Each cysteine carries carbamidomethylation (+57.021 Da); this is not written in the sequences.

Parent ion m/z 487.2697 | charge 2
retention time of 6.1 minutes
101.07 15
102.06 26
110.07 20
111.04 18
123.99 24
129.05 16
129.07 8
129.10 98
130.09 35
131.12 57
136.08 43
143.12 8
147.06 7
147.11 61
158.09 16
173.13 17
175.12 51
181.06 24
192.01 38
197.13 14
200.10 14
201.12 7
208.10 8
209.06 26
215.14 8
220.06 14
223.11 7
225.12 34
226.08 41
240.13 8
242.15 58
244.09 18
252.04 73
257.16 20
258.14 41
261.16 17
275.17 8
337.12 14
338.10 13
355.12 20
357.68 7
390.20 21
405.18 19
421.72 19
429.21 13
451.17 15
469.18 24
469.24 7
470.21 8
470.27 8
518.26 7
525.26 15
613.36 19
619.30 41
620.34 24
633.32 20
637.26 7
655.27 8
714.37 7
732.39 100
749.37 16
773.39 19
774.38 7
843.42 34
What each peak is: y1 +K = 147.11; y3 +NE = 390.20; y4 +Q = 518.26; y5 +T = 619.30; y6 +L = 732.39; b2 +LQ = 242.15; y1-H2O = 129.10; y1-NH3 = 130.09; y2-H2O = 258.14; y6-H2O = 714.37; y7-NH3 = 843.42; y7-H2O++ = 421.72; b2-NH3 = 225.12; immonium Q = 101.07; immonium E = 102.06
Proposed peptide: LQLTQNEK [99%]
Mods: none; Molecular formula: C41H72N12O15; Monoisotopic mass: 972.5240 Da; Intensity explained: 40%; Cleavages seen: 5 of 7; Observed mass: 972.525 Da

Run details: Species listed for the study: Dictyostelium discoideum and Salmonella enterica subsp. enterica serovar Typhimurium str. 14028S. Sample details: fraction: gel slice 3. Protease: trypsin. Measured on Q Exactive (HCD).